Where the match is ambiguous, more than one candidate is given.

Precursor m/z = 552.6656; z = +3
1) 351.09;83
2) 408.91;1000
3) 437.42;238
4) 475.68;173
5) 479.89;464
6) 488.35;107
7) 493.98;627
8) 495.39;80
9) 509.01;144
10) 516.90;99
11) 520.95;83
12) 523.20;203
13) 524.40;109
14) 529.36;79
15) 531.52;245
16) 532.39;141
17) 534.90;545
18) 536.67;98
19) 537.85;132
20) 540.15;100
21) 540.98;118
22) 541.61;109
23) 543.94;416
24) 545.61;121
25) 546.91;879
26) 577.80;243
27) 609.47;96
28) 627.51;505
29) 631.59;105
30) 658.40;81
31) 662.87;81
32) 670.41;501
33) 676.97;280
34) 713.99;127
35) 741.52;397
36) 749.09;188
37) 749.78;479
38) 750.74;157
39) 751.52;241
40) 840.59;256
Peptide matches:
  [+229.1629]-NK[+229.1629]DGIPAVVER	0.99
Formula: C67[13C]8H128N18[15N]2O21; Monoisotopic mass: 1654.9772 Da; Precursor error: -1.3 ppm; Backbone bonds with an ion: 7 of 10; Residues whose order the peaks leave open: N1-D3, P6-A7
Peak assignments:
670.41  y6
840.59  y8
408.91  b3^2
437.42  b4^2
493.98  b5^2
577.80  b7^2
627.51  b8^2
676.97  b9^2
741.52  b10^2
546.91  p-18^3

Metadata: The peptides come from proteins digested with trypsin. Fragmentation by CID; spectra measured on Orbitrap Fusion Lumos. Fragments were measured at unit resolution, so match them within 0.5 m/z.